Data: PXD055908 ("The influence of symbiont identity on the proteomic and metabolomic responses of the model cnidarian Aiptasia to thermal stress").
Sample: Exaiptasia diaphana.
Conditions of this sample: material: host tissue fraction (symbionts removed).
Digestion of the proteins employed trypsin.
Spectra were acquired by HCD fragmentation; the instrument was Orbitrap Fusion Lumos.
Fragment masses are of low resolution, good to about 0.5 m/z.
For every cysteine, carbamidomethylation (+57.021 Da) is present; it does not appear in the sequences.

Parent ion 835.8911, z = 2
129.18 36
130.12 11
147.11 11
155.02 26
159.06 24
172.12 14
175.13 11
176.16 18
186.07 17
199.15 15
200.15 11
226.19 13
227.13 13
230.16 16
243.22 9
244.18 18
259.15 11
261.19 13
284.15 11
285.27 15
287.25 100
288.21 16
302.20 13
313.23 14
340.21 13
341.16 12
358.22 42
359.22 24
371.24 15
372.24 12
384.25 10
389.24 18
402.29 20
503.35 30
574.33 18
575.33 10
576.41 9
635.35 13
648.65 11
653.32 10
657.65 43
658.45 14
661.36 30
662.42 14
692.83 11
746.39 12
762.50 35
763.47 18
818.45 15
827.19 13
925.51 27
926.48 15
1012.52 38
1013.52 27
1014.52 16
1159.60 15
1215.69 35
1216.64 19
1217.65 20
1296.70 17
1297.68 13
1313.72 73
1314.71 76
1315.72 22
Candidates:
1. TGQAPGFSYTSANQNK: near certain, 99%
Mods: none; Theoretical neutral mass: 1669.7696 Da; Error: -1.2 ppm; Intensity explained: 56%; Cleavages seen: 14 of 15; Precursor neutral mass: 1669.768 Da; Residues whose order the peaks leave open: T1-G2
Marked peaks: 129.18 = y1-H2O; 147.11 = y1; 159.06 = b2; 243.22 = y2-H2O; 244.18 = y2-NH3; 259.15 = a3; 261.19 = y2; 287.25 = b3; 340.21 = b4-H2O; 358.22 = b4; 371.24 = y3-H2O; 389.24 = y3; 503.35 = y4; 574.33 = y5; 657.65 = y12^2+; 661.36 = y6; 662.42 = y6 isotope; 692.83 = y13^2+; 746.39 = b8; 762.50 = y7; 763.47 = y7 isotope; 827.19 = p-H2O^2+; 925.51 = y8; 926.48 = y8 isotope; 1012.52 = y9; 1013.52 = y9 isotope; 1159.60 = y10; 1216.64 = y11; 1313.72 = y12